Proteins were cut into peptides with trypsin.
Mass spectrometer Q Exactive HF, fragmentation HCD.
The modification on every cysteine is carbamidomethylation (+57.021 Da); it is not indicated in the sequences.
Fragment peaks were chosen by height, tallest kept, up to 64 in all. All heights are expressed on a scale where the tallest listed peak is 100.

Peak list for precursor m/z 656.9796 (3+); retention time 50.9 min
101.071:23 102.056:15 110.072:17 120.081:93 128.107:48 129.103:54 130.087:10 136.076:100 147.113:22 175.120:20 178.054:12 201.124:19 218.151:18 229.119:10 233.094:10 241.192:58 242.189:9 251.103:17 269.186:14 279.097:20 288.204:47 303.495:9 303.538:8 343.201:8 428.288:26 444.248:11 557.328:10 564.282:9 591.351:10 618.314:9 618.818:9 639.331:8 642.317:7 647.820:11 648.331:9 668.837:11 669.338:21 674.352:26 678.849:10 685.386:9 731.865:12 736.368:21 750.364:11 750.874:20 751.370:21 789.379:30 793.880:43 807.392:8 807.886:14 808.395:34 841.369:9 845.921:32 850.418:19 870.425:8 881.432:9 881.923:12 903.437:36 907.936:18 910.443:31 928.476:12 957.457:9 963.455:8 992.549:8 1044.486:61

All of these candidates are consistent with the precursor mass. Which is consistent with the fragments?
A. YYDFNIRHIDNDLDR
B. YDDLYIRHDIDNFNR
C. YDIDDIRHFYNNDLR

YDIDDIRHFYNNDLR, candidate C. Matches among the b and y ions: 2 for A, 5 for B and 9 for C.

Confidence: 0.99
Fragment assignments:
136.076 Imm-Y
120.081 Imm-F
288.204 y2
903.437 y14^2+
845.921 y13^2+
789.379 y12^2+
674.352 y10^2+
175.120 y1
279.097 b2
251.103 a2
110.072 Imm-H
731.865 y11^2+
841.369 b13^2+
564.282 y13^3+